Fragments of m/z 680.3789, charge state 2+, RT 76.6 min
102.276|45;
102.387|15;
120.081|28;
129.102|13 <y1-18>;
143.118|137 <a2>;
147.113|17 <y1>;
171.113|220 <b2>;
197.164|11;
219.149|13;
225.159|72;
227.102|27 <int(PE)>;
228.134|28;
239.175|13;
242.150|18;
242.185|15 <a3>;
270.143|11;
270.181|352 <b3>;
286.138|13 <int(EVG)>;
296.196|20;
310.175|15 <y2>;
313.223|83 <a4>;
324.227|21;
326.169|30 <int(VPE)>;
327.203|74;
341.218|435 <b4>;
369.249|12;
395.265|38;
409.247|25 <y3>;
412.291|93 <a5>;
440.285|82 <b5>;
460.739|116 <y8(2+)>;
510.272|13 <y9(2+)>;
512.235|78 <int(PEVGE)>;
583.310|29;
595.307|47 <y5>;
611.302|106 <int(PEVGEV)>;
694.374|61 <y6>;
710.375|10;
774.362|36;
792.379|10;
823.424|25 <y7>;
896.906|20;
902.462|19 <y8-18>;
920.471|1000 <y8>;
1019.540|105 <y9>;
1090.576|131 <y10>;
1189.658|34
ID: GIVAVPEVGEVYK - 99%
Matched intensity: 85% | Bond coverage: 10 of 12 | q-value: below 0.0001 | Protein's organism: Bacteroides intestinalis | Measured neutral mass: 1358.743 Da | Order not fixed by the main ion series: G1-I2, G9-E10

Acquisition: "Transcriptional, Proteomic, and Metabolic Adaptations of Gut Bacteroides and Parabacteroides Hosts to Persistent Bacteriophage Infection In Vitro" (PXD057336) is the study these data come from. The proteins underwent trypsin digestion. MS/MS on Orbitrap Exploris 480, fragmentation by HCD.